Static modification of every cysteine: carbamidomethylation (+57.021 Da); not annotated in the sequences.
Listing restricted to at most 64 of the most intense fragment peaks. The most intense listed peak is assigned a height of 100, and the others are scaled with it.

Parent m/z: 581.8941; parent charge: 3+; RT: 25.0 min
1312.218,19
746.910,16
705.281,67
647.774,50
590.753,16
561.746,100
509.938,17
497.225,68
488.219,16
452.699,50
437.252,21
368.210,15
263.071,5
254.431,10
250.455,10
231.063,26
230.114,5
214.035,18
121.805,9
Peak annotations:
497.23	b9++
561.75	b10++ +E
647.77	b12++ +GD
705.28	b13++ +D
231.06	y2-NH3
452.70	b8-H2O++
488.22	b9-H2O++
Putative peptide: ERPEHADSAEGDDSND
Chance of being right: 85%
Other possibilities: none of these, 15%
Modifications: none
Calculated mass: 1742.6616 Da
Share of listed intensity explained: 70%
Cleavages seen: 4 of 15
Source protein: Small ribosomal subunit protein bS6 (rpsF, Q88DE8)
Organism: Pseudomonas putida
Cleavage: one end was not made by the enzyme

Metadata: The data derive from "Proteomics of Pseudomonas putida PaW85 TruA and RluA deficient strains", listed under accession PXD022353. The sample was taken from Pseudomonas putida KT2440. Experimental condition: strain: PaW85 (KT2440 isogenic); material: whole cells; genotype: rluA deletion; medium: M9 glucose + casamino acids; time: mid-log phase. Proteolytic enzyme: trypsin. The instrument used was LTQ Orbitrap XL.